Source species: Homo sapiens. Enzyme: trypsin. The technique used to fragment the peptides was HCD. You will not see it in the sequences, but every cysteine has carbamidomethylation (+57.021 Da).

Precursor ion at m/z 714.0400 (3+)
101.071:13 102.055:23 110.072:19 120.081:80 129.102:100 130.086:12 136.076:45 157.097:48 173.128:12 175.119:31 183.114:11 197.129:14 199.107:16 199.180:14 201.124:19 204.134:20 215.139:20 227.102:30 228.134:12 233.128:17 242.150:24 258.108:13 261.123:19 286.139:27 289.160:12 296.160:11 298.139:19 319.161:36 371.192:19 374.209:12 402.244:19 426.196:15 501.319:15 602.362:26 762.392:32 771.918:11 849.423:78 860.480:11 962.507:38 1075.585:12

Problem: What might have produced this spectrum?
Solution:
1) IQELSFSPYLISCTVINR: 0.99

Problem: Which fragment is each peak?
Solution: [(175.119, "y1 +R"), (289.160, "y2 +N"), (402.244, "y3 +I"), (501.319, "y4 +V"), (602.362, "y5 +T"), (762.392, "y6 +C"), (849.423, "y7 +S"), (962.507, "y8 +I"), (1075.585, "y9 +L"), (242.150, "b2 +IQ"), (371.192, "b3 +E"), (173.128, "internal LS-28"), (183.114, "internal LS-18"), (201.124, "internal LS"), (228.134, "internal IN"), (233.128, "internal PY-28"), (258.108, "internal QE"), (261.123, "internal PY"), (374.209, "internal PYL"), (101.071, "Imm-Q"), (102.055, "Imm-E"), (120.081, "Imm-F"), (136.076, "Imm-Y")]

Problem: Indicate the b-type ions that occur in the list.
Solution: b2 and b3.

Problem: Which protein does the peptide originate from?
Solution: Huntingtin (HTT, P42858), residues 1696 to 1713.

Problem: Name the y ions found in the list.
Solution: y1, y2, y3, y4, y5, y6, y7, y8 and y9.